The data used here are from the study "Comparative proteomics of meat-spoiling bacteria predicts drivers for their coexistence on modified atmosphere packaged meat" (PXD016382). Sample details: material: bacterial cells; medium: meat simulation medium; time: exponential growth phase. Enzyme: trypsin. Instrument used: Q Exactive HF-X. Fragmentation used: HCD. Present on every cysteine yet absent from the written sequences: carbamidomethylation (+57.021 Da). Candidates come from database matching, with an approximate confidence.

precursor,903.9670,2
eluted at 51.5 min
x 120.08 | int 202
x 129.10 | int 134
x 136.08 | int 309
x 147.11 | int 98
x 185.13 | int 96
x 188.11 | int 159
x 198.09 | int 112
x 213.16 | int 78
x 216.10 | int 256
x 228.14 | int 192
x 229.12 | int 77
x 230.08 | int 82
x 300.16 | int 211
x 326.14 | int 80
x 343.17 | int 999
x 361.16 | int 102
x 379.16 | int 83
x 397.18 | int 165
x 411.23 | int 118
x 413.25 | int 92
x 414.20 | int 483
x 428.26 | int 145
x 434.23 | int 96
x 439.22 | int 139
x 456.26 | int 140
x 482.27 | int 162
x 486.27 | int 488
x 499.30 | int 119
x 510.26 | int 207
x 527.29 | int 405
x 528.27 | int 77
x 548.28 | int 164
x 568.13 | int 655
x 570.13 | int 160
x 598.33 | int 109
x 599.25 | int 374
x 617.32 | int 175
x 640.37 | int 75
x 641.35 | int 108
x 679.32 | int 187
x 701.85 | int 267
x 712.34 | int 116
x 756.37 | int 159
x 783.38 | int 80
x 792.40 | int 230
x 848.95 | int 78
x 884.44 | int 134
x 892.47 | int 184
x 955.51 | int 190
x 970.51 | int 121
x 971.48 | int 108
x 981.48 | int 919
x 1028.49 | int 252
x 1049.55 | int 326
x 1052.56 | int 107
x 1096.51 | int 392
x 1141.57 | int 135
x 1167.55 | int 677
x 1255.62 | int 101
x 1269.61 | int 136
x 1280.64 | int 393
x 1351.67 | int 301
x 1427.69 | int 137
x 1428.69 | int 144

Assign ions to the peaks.
b3 343.17
y8 981.48
y10 1167.55
internal-NDLA 414.20
b5 527.29
y11 1280.64
y9 1096.51
y4 599.25
Y immonium 136.08
y12 1351.67
internal-DLA 300.16
b5-NH3 510.26
b2 228.14
a4 428.26
b4 456.26
y3 439.22
y1-H2O 129.10
a5 499.30
y5 712.34
y1 147.11
internal-LA 185.13
internal-DLAI 413.25
internal-ND 230.08
b3-NH3 326.14
y6 783.38
internal-DL 229.12
b6 640.37

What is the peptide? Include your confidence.
  LNDLAIADPTAICYEK (confidence 0.99)

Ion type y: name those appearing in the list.
y1, y3, y4, y5, y6, y8, y9, y10, y11 and y12.

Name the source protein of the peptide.
D-alanine--D-alanyl carrier protein ligase (dltA, A0AAW9K4U0, Carnobacterium maltaromaticum), residues 9 to 24.

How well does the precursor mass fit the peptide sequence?
That is an error of +18.0 ppm, since the calculated m/z is 903.9508.